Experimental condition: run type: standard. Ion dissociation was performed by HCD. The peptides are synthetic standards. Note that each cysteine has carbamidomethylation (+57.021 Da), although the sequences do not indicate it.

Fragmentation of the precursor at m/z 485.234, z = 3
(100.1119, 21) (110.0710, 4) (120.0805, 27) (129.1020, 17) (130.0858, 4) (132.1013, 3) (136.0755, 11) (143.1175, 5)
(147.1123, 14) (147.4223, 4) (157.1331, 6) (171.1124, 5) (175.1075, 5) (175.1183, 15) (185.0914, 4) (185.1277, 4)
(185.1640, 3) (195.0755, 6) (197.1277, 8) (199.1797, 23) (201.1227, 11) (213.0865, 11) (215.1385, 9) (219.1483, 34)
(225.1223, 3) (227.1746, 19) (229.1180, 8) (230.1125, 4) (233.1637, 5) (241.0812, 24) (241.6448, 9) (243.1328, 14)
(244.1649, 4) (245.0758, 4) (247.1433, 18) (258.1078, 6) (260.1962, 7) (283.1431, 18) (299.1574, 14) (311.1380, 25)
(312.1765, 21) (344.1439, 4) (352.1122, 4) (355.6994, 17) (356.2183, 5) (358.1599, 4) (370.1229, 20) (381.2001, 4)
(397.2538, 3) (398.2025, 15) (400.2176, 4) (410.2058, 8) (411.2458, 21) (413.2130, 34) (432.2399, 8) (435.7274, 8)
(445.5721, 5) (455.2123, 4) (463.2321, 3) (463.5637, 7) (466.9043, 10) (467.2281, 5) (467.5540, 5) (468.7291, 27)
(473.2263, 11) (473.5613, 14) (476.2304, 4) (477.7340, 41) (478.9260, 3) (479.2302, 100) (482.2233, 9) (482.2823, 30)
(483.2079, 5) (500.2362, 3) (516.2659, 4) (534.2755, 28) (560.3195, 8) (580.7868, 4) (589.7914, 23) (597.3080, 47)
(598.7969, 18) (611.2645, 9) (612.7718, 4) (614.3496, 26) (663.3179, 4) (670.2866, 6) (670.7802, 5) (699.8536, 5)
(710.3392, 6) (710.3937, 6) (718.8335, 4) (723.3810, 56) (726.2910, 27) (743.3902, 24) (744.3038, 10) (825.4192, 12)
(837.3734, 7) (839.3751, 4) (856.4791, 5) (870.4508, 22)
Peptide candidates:
* QEELEDLDAVHR (secure, 99%)
Molecular formula: C60H96N18O24 | Explained intensity: 52%
Identified fragments: H immonium = 110.0710, internal AV-CO = 143.1175, internal AV = 171.1124, y_1 = 175.1183, internal DL-CO = 201.1227, internal EL-CO = 215.1385, internal EL-H2O = 225.1223, internal DL = 229.1180, a_2 = 230.1125, b_2-NH3 = 241.0812, y_4²⁺ = 241.6448, internal EL = 243.1328, internal ED = 245.0758, b_2 = 258.1078, y_5²⁺ = 299.1574, y_2 = 312.1765, internal DLD = 344.1439, y_6²⁺ = 355.6994, internal LED = 358.1599, b_3-NH3 = 370.1229, y_3 = 411.2458, y_7²⁺ = 413.2130, y_8-H2O²⁺ = 468.7291, y_8²⁺ = 477.7340, prec-H2O³⁺ = 479.2302, b_4-H2O = 482.2233, y_4 = 482.2823, b_4-NH3 = 483.2079, b_4 = 500.2362, y_9²⁺ = 534.2755, y_10-H2O²⁺ = 589.7914, y_5 = 597.3080, y_10²⁺ = 598.7969, b_5-H2O = 611.2645, y_11²⁺ = 663.3179, y_6 = 710.3937, b_6-H2O = 726.2910, b_6 = 744.3038, y_7 = 825.4192, b_7-H2O = 839.3751